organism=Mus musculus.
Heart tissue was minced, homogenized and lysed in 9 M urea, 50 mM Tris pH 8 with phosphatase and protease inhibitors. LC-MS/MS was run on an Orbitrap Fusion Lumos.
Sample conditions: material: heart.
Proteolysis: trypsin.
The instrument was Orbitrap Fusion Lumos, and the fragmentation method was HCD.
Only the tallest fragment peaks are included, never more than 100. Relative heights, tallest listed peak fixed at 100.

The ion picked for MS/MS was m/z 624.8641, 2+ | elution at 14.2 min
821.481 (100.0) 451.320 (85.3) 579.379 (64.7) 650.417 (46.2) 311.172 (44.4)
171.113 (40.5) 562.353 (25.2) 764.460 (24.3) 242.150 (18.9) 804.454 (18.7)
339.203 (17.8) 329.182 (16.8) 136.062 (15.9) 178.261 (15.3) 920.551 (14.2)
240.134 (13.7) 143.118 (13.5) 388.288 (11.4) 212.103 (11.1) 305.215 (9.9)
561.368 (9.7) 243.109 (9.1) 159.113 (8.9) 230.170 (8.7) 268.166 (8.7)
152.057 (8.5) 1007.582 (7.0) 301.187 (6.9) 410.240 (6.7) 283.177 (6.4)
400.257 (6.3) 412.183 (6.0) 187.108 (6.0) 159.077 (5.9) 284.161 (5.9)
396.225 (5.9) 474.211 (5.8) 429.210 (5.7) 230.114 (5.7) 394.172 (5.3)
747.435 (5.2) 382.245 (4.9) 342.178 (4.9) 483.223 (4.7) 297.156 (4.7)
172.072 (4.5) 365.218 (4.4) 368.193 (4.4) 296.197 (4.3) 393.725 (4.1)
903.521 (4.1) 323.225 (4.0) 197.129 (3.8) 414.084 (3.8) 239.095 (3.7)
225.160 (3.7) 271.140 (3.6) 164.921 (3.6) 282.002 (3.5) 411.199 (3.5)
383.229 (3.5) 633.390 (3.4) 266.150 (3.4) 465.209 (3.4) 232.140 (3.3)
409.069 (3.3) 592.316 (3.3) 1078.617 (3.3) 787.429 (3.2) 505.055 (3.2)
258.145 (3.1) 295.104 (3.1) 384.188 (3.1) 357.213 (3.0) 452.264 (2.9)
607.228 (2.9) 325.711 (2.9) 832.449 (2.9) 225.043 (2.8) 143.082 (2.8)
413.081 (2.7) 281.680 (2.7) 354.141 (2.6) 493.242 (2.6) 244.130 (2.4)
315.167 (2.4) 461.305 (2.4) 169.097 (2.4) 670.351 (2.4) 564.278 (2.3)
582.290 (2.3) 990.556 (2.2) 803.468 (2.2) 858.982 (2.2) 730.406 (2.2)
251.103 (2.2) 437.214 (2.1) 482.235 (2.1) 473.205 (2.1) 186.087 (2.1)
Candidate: VAASVGNAQK(+304.21)
Match confidence: very strong, 99%
Chemical formula: C47[13C]7H94N14[15N]2O17
Mass error: -1.8 ppm
Share of listed intensity explained: 71%
Bonds covered: 8 of 9
From protein: PDZ and LIM domain protein 1 (Pdlim1, O70400)
Taxon: Mus musculus
Stretches of unproven order: V1-A2
Assigned peaks:
451.32 y1
579.38 y2
650.42 y3
764.46 y4
821.48 y5
920.55 y6
1007.58 y7
1078.62 y8
171.11 b2
242.15 b3
329.18 b4
670.35 b8
561.37 y2-H2O
562.35 y2-NH3
633.39 y3-NH3
747.44 y4-NH3
804.45 y5-NH3
903.52 y6-NH3
452.26 y6-NH3++
990.56 y7-NH3
311.17 b4-H2O
410.24 b5-H2O
582.29 b7-NH3
143.12 a2
301.19 a4
143.08 int AA
159.08 int AS
159.11 int SV-CO
169.10 int SV-H2O
172.07 int GN
186.09 int NA
187.11 int SV
212.10 int AAS-H2O
230.11 int AAS
240.13 int ASV-H2O
243.11 int GNA
244.13 int SVG
258.15 int ASV
271.14 int VGN
315.17 int ASVG
342.18 int VGNA
305.22 tag ion